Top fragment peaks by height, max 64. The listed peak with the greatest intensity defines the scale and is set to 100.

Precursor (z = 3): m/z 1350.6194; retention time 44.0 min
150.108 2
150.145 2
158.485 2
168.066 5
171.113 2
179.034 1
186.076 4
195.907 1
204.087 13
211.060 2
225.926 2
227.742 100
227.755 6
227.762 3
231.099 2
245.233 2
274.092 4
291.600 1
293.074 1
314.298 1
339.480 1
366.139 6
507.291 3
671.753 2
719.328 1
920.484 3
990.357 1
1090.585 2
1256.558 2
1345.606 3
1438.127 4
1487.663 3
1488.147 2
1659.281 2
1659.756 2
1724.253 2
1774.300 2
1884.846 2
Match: GILGYTEDQVVSC[+57.0215]DFNSNSHSSTFDAGAGIALNDNFVK, probability 60%
Precursor neutral mass: 4048.836 Da
Assigned peaks: 171.113 = b2, 507.291 = y4, 719.328 = y6-NH3, 920.484 = y8, 1090.585 = y10, 1438.127 = y27++, 1487.663 = y28++

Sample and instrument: The digest was prepared with trypsin. The peptide ions were fragmented by HCD.